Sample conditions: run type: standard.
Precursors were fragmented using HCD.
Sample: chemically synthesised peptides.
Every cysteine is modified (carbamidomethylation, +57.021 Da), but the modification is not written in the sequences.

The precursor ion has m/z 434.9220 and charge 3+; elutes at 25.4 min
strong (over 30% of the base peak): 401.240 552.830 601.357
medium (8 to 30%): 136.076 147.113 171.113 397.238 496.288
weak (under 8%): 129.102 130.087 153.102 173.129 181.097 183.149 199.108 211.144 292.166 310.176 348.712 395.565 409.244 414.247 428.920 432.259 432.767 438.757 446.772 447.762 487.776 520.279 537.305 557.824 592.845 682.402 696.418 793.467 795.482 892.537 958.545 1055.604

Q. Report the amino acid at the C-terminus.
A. Lysine, K.

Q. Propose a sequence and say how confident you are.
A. TPIQRAVQVYK
Estimated confidence: secure, 99%
Competing matches: none in contention

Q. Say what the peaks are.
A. y1-H2O at 129.102, y1-NH3 at 130.087, Y immonium at 136.076, y1 at 147.113, a2 at 171.113, b2-H2O at 181.097, int(PI-CO) at 183.149, b2 at 199.108, int(PI) at 211.144, y2-H2O at 292.166, y2 at 310.176, y10³⁺ at 401.240, y3 at 409.244, p-H2O³⁺ at 428.920, y7²⁺ at 432.259, b8-H2O²⁺ at 438.757, b8²⁺ at 447.762, y8-NH3²⁺ at 487.776, y8²⁺ at 496.288, y4-NH3 at 520.279, y4 at 537.305, y9²⁺ at 552.830, y10-NH3²⁺ at 592.845, y10²⁺ at 601.357